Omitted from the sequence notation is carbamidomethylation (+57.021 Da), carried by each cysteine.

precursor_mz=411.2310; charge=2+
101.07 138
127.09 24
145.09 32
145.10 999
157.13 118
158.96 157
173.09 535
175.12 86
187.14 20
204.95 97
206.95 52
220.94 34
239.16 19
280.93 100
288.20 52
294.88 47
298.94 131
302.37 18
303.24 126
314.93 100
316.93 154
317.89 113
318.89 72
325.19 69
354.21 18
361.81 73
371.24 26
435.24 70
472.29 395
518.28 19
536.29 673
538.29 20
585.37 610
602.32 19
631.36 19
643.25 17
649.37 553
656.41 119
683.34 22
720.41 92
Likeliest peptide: TAITM[Oxidation]LR, 99%
Formula: C34H64N10O11S
Theoretical neutral mass: 820.4477 Da
Precursor mass error: -0.3 ppm
Share of listed intensity explained: 71%
Species: Synechocystis sp.
Observed mass: 820.447 Da
Peak annotations: 175.12 (y1) | 288.20 (y2) | 435.24 (y3) | 536.29 (y4) | 649.37 (y5) | 325.19 (y5²⁺) | 720.41 (y6) | 173.09 (b2) | 371.24 (y3-CH4SO) | 472.29 (y4-CH4SO) | 518.28 (y4-H2O) | 585.37 (y5-CH4SO) | 631.36 (y5-H2O) | 656.41 (y6-CH4SO) | 145.10 (a2)

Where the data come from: The sample material stems from Synechocystis sp. PCC 6803. Experimental condition: strain: FLAG-ChlG/ΔchlG/ΔhliC; genotype: FLAG-tagged ChlG, chlG deletion, hliC knockout; material: thylakoid membranes; treatment: high light (300 µmol photons m-2 s-1); time: 2 h high light; medium: BG11; extract: anti-FLAG pulldown of FLAG-ChlG complexes. Cleaved with trypsin. Instrument used: Q Exactive HF.